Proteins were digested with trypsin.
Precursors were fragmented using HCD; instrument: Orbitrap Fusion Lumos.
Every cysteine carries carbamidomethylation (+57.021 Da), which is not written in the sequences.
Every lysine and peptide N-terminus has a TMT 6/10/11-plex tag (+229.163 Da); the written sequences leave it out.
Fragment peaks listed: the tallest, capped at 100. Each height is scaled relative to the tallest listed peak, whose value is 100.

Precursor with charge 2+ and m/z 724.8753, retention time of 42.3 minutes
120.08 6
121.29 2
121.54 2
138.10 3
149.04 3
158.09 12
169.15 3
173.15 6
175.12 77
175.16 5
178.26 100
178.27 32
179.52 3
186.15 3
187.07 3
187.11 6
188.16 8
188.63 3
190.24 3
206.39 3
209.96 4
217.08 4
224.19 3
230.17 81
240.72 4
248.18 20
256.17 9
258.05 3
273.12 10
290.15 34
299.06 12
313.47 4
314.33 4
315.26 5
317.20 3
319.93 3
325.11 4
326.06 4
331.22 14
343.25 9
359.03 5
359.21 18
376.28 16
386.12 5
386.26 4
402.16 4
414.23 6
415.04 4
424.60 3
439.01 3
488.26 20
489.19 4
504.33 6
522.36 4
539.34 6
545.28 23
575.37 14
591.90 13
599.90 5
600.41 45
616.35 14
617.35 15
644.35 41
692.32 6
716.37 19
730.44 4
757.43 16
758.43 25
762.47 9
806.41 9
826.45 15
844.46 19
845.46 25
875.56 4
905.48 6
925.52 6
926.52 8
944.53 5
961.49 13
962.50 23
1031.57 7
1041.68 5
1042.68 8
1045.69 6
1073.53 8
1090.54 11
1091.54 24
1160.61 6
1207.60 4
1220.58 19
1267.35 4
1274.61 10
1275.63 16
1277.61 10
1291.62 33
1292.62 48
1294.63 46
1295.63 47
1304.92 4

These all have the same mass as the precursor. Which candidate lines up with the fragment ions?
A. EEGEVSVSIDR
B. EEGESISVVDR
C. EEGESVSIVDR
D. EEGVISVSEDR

Option D. The number of matched b and y ions is 8 for A, 8 for B, 8 for C and 11 for D.

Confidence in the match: 99%
Interpreted peaks: {"cleaved tag": 230.17, "y1": 175.12, "b4": 644.35, "y2": 290.15, "b3": 545.28, "b2": 488.26, "b6": 844.46, "b1": 359.21, "b5": 757.43, "b6-H2O": 826.45, "a1": 331.22, "a4": 616.35, "y9": 961.49, "y1-NH3": 158.09, "y10": 1090.54, "y2-NH3": 273.12, "y6": 692.32, "b7-H2O": 925.52, "y4-NH3": 489.19, "y3-NH3": 402.16}